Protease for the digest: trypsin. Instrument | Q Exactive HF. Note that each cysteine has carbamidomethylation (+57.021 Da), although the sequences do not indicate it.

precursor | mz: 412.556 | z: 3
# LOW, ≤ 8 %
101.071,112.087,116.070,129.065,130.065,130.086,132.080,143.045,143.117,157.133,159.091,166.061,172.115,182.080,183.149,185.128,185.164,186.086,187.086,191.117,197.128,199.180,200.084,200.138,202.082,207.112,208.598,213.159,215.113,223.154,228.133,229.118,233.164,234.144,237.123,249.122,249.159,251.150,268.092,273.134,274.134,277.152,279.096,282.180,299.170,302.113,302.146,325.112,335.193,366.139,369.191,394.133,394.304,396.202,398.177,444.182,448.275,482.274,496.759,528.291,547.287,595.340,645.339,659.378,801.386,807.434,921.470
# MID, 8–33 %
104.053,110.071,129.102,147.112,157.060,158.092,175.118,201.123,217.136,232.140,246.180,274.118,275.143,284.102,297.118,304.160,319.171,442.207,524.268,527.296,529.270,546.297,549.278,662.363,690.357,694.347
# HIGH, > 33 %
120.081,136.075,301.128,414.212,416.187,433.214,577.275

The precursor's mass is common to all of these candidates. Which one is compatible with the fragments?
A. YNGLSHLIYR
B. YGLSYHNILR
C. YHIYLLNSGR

Answer: C, YHIYLLNSGR. Series b and y, matched ions: 1 for A, 1 for B and 10 for C.

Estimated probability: 99%
Labelled peaks: y4 at 433.214; b3 at 414.212; b2 at 301.128; y4-NH3 at 416.187; b4 at 577.275; Imm-Y at 136.075; y3 at 319.171; b5 at 690.357; y1 at 175.118; Imm-H at 110.071; y5 at 546.297; y5-NH3 at 529.270; a5 at 662.363; a4 at 549.278; y1-NH3 at 158.092; int(HIYL) at 527.296; y2 at 232.140; int(LN) at 228.133; int(HI) at 251.150; a2 at 273.134; int(NS) at 202.082; int(HI-CO) at 223.154; int(IY) at 277.152; y3-NH3 at 302.146; b3-H2O at 396.202; y5-H2O at 528.291; int(LN-CO) at 200.138; int(IY-CO) at 249.159; Imm-R-NH3 at 112.087; y2-NH3 at 215.113; y4-NH3++ at 208.598; y6 at 659.378